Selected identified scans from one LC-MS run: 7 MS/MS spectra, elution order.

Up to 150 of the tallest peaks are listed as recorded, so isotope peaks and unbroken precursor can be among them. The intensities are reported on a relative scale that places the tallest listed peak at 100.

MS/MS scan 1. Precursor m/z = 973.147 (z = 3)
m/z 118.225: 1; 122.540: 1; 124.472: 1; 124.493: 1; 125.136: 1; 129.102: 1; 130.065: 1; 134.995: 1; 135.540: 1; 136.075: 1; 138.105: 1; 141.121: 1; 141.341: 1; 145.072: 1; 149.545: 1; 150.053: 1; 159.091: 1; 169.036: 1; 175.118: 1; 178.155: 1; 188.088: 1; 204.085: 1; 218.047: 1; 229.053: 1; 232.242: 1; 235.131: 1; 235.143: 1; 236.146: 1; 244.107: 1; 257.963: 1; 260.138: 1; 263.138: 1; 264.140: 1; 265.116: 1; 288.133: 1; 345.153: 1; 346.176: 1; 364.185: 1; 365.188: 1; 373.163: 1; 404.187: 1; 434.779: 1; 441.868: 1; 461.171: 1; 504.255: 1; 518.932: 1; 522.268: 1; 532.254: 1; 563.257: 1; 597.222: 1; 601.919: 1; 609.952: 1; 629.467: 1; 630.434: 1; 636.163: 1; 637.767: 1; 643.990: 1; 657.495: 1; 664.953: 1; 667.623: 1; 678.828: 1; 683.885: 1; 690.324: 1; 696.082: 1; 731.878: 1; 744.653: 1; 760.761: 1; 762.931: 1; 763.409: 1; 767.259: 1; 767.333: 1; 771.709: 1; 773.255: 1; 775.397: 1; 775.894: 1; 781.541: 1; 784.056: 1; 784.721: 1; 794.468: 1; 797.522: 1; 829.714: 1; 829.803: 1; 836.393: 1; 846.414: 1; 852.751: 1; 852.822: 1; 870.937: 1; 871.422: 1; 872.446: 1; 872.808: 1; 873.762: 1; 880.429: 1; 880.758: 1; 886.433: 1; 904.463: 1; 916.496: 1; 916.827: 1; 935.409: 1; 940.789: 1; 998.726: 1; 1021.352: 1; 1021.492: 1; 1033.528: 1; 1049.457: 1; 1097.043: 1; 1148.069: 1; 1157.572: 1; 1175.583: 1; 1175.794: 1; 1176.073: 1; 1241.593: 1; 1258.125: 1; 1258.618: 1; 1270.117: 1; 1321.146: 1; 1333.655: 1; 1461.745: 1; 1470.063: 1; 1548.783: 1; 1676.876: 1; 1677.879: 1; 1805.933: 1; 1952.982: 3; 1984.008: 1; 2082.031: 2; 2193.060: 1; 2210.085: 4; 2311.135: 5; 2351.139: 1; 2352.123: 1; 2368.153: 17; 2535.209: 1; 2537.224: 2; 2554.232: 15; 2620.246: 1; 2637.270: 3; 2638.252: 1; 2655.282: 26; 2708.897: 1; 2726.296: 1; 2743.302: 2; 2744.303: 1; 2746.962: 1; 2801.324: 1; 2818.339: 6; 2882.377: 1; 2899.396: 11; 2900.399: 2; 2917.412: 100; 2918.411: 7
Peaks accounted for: y1+ +R (175.118); y3+ +ND (404.187); y6+ +AYE (767.333); y9+ +NPA (1049.457); y11+ +RK (1333.655); y12+ +K (1461.745); y13+ +S (1548.783); y14+ +K (1676.876); y15+ +E (1805.933); y16+ +F (1952.982); y17+ +E (2082.031); y18+ +Q (2210.085); y19+ +T (2311.135); y20+ +G (2368.153); y21+ +W (2554.232); y22+ +T (2655.282); y23+ +Y (2818.339); b2+ +VY (263.138); b3+ +T (364.185); b7+ (836.393); b14++ (870.937); b23+ (2743.302); y18-NH3+ (2193.060); y18-NH3++ (1097.043); y20-NH3+ (2351.139); y20-H2O++ (1175.583); y21-NH3+ (2537.224); y22-H2O+ (2637.270); y23-NH3+ (2801.324); b3-H2O+ (346.176); b4-H2O+ (532.254); b6-H2O+ (690.324); b23-NH3+ (2726.296); a2+ (235.143); precursor+ (2917.412); WG internal (244.107); TW-CO internal (260.138); YT internal (265.116); TW internal (288.133); TWG internal (345.153); Imm-Y (136.075); Imm-W (159.091); a2+ M+1 (236.146); b2+ M+1 (264.140); b3+ M+1 (365.188); y14+ M+1 (1677.879); y20-NH3+ M+1 (2352.123); y22-H2O+ M+1 (2638.252); b23+ M+1 (2744.303); precursor+ M+1 (2918.411)
Putative peptide: VYTWGTQEFEKSKRKNPAAYENDR
Confidence: high, 90%
Modifications: none
Measured neutral mass: 2916.419 Da

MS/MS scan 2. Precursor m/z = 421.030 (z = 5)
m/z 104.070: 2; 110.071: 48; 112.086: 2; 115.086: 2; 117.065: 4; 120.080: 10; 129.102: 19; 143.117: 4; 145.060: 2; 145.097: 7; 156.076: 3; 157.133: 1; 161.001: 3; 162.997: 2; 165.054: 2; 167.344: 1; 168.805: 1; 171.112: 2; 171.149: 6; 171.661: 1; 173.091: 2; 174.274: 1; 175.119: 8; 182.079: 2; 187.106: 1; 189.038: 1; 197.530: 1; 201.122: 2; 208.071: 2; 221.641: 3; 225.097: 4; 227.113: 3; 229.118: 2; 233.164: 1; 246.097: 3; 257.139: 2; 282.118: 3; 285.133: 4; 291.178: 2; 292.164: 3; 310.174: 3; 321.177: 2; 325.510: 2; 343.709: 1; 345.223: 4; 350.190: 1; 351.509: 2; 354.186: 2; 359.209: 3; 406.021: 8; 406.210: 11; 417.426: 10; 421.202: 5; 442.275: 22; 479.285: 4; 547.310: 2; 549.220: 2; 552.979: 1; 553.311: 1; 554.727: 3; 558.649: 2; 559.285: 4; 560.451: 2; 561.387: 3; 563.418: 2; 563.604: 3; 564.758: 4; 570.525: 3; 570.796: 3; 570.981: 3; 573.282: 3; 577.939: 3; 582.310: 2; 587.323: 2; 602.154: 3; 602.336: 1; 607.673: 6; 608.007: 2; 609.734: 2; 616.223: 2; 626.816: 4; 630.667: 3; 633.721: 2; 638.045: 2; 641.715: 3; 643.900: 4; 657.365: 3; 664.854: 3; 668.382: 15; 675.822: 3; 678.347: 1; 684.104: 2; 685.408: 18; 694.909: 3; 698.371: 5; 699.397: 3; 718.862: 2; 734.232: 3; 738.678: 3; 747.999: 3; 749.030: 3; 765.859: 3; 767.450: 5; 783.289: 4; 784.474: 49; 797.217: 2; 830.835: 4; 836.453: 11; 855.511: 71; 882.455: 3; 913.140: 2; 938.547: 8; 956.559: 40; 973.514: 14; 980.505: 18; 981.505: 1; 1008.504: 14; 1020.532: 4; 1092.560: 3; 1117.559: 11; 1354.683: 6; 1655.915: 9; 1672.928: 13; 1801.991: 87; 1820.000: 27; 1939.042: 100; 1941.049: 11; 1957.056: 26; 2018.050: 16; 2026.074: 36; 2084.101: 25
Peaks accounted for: y1+ +R (175.119); y3+ +GL (345.223); y4+ +P (442.275); y4++ (221.641); y6+ +SR (685.408); y7+ +V (784.474); y8+ +A (855.511); y9+ +T (956.559); y10++ +H (547.310); y14+ (1672.928); y15+ +F (1820.000); y16+ +H (1957.056); b2+ +GS (145.060); b3+ +H (282.118); b6+ +FLR (698.371); b8+ +YF (1008.504); b9++ +H (573.282); y5-NH3++ (291.178); y6-NH3+ (668.382); y7-NH3+ (767.450); y9-H2O+ (938.547); y14-NH3+ (1655.915); y15-H2O+ (1801.991); y16-H2O+ (1939.042); y17-H2O+ (2026.074); a2+ (117.065); a8+ (980.505); precursor-H2O^5 (417.426); AV-CO internal (143.117); TA-CO internal (145.097); AV internal (171.112); TA internal (173.091); VS internal (187.106); SH internal (225.097); HF-CO internal (257.139); HF internal (285.133); Imm-H (110.071); Imm-R-NH3 (112.086); Imm-F (120.080); a8+ M+1 (981.505)
Putative peptide: GSHFLRYFHTAVSRPGLR
Confidence: very high, 99%
Modifications: none
Measured neutral mass: 2100.114 Da

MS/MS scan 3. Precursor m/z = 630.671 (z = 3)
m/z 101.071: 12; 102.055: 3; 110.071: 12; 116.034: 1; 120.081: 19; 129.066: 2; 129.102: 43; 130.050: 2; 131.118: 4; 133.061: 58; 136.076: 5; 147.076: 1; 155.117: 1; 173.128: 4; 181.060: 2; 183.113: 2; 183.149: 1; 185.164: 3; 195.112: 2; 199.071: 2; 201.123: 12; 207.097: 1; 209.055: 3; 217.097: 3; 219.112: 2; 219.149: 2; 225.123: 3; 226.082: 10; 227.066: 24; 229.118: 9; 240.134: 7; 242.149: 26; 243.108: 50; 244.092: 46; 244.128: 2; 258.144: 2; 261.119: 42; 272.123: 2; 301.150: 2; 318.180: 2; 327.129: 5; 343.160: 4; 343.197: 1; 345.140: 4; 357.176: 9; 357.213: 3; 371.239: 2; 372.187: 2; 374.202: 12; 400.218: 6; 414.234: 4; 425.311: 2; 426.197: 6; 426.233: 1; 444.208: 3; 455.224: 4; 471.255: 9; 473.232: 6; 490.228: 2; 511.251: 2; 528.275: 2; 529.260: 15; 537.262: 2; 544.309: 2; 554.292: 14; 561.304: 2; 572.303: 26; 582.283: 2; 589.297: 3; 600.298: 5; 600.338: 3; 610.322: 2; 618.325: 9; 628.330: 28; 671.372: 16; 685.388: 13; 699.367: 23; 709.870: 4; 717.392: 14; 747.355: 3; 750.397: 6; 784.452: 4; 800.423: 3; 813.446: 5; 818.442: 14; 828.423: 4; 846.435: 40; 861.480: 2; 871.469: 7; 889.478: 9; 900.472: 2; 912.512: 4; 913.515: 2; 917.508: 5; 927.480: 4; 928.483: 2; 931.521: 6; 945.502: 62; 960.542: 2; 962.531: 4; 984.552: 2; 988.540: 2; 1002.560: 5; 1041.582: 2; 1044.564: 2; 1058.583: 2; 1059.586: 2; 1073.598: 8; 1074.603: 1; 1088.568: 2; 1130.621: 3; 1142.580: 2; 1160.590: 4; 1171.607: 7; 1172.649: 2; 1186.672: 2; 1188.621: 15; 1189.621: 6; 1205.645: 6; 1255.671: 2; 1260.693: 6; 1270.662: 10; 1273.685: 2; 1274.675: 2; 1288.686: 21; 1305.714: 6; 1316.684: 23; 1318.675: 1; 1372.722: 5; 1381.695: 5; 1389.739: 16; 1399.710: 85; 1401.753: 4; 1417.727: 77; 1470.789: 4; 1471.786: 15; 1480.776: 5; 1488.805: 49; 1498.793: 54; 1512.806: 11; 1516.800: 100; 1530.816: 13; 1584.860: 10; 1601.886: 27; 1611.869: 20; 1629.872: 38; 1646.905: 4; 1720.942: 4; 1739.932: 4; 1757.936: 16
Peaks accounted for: y1+ +N (133.061); y2+ +Q (261.119); y3+ +I (374.202); y9+ (1044.564); b2+ +VE (229.118); b3+ +K (357.213); b4+ +G (414.234); b5+ +D (529.260); b6+ +V (628.330); b7+ +A (699.367); b8+ +F (846.435); b9+ +V (945.502); b10+ +K (1073.598); b11+ +D (1188.621); b12+ +Q (1316.684); b13+ +T (1417.727); b14+ +V (1516.800); b15+ +I (1629.872); b16+ +Q (1757.936); y1-NH3+ (116.034); y2-H2O+ (243.108); y2-NH3+ (244.092); y3-NH3+ (357.176); b5-H2O+ (511.251); b6-H2O+ (610.322); b8-H2O+ (828.423); b11-NH3+ (1171.607); b13-H2O+ (1399.710); b14-H2O+ (1498.793); b15-H2O+ (1611.869); b16-H2O+ (1739.932); a2+ (201.123); a6+ (600.338); a7+ (671.372); a8+ (818.442); a9+ (917.508); a12+ (1288.686); a13+ (1389.739); a14+ (1488.805); a15+ (1601.886); AF internal (219.112); EK-H2O internal (240.134); IQ internal (242.149); KD internal (244.128); EK internal (258.144); GDV internal (272.123); KGD internal (301.150); VAF internal (318.180); DQT-H2O internal (327.129); GDVA internal (343.160); VKD internal (343.197); DQT internal (345.140); KDQ internal (372.187); KGDV internal (400.218); DQTV internal (444.208); VKDQ internal (471.255); KDQT internal (473.232); Imm-Q (101.071); Imm-E (102.055); Imm-F (120.081); b10+ M+1 (1074.603); b11+ M+1 (1189.621)
Putative peptide: VEKGDVAFVKDQTVIQN
Confidence: very high, 99%
Modifications: none
Measured neutral mass: 1888.991 Da

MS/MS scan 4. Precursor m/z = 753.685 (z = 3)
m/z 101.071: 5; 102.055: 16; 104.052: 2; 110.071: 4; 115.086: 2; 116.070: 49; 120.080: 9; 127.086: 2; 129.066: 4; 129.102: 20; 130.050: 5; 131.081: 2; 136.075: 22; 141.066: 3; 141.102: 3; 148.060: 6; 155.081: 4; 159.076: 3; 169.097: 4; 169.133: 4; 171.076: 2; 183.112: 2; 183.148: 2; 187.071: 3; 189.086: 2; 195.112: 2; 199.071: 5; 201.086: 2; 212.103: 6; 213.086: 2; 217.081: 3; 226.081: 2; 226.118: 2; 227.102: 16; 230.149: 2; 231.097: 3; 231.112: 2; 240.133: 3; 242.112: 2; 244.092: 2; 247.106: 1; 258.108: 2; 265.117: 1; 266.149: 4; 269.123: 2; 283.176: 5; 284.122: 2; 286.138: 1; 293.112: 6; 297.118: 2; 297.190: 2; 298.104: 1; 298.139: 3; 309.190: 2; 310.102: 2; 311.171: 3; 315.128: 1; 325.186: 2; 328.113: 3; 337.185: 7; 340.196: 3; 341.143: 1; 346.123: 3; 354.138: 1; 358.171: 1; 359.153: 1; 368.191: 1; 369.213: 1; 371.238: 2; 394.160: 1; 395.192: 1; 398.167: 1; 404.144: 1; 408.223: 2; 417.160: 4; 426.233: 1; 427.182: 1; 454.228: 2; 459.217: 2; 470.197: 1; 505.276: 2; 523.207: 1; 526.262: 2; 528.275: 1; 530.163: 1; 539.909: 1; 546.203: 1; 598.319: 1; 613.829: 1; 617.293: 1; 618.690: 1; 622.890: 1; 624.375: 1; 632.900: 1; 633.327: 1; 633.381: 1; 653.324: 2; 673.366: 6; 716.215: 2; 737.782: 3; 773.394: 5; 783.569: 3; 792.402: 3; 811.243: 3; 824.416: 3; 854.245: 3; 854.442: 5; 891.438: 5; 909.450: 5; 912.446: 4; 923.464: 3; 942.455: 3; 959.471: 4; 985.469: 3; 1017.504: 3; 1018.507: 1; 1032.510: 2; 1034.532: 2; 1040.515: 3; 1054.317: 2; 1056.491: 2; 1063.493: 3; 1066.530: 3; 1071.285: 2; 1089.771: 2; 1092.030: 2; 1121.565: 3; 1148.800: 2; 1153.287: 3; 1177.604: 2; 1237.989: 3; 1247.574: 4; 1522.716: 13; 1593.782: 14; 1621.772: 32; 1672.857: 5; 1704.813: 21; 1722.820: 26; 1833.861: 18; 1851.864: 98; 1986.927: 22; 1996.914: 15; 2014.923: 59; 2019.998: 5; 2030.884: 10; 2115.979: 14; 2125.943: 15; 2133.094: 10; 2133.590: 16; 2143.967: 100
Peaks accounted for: y1+ +P (116.070); b4+ (454.228); b5+ +Y (617.293); b6+ +R (773.394); b10+ (1247.574); b12+ +QF (1522.716); b13+ +V (1621.772); b14+ +T (1722.820); b15+ +E (1851.864); b16+ +Y (2014.923); b17+ +E (2143.967); y2-H2O+ (227.102); y16-H2O+ (2030.884); b14-H2O+ (1704.813); b15-H2O+ (1833.861); b16-H2O+ (1996.914); b17-H2O+ (2125.943); a2+ (183.148); a4+ (426.233); a13+ (1593.782); a16+ (1986.927); a17+ (2115.979); PD internal (213.086); TE internal (231.097); DQ internal (244.092); EY-CO internal (265.117); EY internal (293.112); PDQ internal (341.143); TEY internal (394.160); Imm-Q (101.071); Imm-E (102.055); Imm-F (120.080); Imm-Y (136.075)
Putative peptide: LPDQYRKQCDQFVTEYEP
Confidence: very high, 99%
Modifications: none
Measured neutral mass: 2258.033 Da

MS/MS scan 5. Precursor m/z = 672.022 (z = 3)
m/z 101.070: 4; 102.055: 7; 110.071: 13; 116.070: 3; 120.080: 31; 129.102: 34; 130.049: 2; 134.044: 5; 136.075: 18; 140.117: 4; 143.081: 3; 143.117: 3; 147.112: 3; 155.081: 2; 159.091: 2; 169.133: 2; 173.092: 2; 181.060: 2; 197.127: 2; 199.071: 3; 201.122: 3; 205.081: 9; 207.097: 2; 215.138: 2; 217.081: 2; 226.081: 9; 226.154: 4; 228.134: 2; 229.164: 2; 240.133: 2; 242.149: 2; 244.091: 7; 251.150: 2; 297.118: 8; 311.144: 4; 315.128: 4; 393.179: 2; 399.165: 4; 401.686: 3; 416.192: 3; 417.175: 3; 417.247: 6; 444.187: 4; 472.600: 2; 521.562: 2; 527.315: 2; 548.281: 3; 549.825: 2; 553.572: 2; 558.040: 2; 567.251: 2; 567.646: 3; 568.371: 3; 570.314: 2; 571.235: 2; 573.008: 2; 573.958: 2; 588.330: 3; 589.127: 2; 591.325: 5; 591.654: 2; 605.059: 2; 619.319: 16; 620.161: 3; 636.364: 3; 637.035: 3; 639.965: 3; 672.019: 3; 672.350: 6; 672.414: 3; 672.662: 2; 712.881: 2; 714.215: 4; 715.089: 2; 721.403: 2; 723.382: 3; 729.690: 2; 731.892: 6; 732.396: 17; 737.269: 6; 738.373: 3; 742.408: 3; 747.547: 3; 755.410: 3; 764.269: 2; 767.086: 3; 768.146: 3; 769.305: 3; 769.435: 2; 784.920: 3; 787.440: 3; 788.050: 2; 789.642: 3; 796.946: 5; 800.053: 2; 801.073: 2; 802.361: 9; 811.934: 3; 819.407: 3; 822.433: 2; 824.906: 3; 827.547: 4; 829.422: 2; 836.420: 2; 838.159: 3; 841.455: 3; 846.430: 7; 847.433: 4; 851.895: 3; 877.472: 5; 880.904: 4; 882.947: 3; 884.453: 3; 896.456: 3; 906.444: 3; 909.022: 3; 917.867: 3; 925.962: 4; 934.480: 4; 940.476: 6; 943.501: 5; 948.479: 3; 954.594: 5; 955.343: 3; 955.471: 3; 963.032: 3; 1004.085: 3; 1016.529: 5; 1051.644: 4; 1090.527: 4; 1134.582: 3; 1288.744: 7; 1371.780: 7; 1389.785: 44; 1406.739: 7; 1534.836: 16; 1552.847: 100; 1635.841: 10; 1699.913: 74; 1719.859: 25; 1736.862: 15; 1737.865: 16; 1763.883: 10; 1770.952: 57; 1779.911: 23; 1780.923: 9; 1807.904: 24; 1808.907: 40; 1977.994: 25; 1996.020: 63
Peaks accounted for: y1+ +K (147.112); y3+ +MD (393.179); y7++ (417.247); y10++ +ARD (588.330); y11+ +L (1288.744); y12+ +T (1389.785); y13+ +Y (1552.847); y14+ +F (1699.913); y15+ +A (1770.952); b2+ +EN (244.091); b3+ +A (315.128); y1-H2O+ (129.102); y11-NH3++ (636.364); y12-H2O+ (1371.780); y13-H2O+ (1534.836); y14-H2O++ (841.455); y15-NH3++ (877.472); b2-H2O+ (226.081); b3-H2O+ (297.118); b4-H2O+ (444.187); b16-NH3++ (925.962); a1+ (102.055); precursor+++ (672.019); TL-H2O internal (197.127); TL internal (215.138); Imm-F (120.080); Imm-Y (136.075); precursor+++ M+1 (672.350)
Putative peptide: ENAFYTLARDIKAKMDK
Confidence: very high, 99%
Modifications: none
Measured neutral mass: 2013.044 Da

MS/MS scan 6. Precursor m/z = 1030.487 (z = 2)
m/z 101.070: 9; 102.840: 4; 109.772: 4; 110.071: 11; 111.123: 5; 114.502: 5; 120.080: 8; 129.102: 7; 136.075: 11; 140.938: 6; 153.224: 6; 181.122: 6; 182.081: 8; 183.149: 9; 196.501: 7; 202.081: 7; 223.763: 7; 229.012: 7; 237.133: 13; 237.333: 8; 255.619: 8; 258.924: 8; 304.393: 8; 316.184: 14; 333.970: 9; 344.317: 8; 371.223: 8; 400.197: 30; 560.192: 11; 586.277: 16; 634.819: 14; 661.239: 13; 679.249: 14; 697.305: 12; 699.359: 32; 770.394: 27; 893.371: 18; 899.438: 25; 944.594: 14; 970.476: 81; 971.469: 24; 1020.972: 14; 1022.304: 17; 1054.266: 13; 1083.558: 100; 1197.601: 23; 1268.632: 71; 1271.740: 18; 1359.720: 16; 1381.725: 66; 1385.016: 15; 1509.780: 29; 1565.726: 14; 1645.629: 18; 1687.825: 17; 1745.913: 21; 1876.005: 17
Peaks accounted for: y6+ (679.249); b2+ +VH (237.133); b3+ +Y (400.197); b4+ +W (586.277); b5+ +L (699.359); b6+ +A (770.394); b7+ +E (899.438); b8+ +A (970.476); b9+ +I (1083.558); b10+ +N (1197.601); b11+ +A (1268.632); b11++ (634.819); b12+ +L (1381.725); b13+ +Q (1509.780); y6-H2O+ (661.239); NS internal (202.081); Imm-Q (101.070); Imm-H (110.071); Imm-Y (136.075)
Putative peptide: VHYWLAEAINALQDNSDT
Confidence: very high, 99%
Modifications: none
Measured neutral mass: 2058.959 Da

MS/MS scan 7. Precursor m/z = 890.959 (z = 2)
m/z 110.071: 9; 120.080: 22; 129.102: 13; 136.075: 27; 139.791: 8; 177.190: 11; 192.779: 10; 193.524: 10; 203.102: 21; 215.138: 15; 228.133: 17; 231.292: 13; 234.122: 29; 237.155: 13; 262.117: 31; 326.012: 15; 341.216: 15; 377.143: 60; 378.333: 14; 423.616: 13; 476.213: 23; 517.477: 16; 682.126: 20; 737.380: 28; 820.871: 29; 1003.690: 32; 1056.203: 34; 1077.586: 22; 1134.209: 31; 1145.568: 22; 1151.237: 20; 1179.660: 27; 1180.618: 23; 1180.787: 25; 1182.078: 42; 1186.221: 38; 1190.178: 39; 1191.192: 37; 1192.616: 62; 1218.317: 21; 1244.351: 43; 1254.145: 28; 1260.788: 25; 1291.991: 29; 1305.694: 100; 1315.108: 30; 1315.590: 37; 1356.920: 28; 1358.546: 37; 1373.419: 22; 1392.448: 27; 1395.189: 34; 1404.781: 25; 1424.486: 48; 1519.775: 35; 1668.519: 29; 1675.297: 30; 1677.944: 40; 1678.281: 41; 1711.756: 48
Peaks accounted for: y6+ (737.380); y9+ +NLI (1077.586); y10+ +D (1192.616); y11+ +I (1305.694); y12+ +V (1404.781); y13+ +D (1519.775); b2+ +NF (262.117); b3+ +D (377.143); b4+ +V (476.213); y1-H2O+ (129.102); a2+ (234.122); NLI internal (341.216); Imm-F (120.080)
Putative peptide: NFDVIDNLIFSQEVK
Confidence: high, 90%
Modifications: none
Measured neutral mass: 1779.903 Da

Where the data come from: The sample was sourced from Bos taurus. Immunopeptidomics of Theileria parva-infected bovine lymphocyte cell lines with defined BoLA genotypes, to identify parasite peptides presented by BoLA-I and BoLA-DR as candidate T-cell antigens. These runs hold BoLA-DR (ILA-21) eluted peptides from individual cell lines, split into pooled odd and even HPLC fractions. The samples were not digested with a protease.